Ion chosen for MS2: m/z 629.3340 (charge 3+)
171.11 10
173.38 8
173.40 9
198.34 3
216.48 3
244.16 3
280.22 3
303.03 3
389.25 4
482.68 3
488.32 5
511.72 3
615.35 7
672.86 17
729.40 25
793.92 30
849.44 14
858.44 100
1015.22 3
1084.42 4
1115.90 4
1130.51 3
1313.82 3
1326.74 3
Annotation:
y3 389.25
y4 488.32
y10^2 615.35
y11^2 672.86
y12^2 729.40
y13^2 793.92
y14^2 858.44
b2 171.11
y14-18^2 849.44
Putative peptide: AVEELDQ[Deamidated]LERDVVTLR - 80%
Precursor neutral mass: 1884.980 Da

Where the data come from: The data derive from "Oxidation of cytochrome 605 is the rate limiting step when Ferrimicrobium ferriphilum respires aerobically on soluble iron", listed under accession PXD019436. The sample was prepared from Ferrimicrobium acidiphilum DSM 19497. Sample conditions: run type: fraction series; strain: DSM 19497; material: cells; fraction: basic reverse phase fraction 05. Proteins were subjected to digestion with trypsin. Instrument: Orbitrap Fusion (fragmentation by HCD).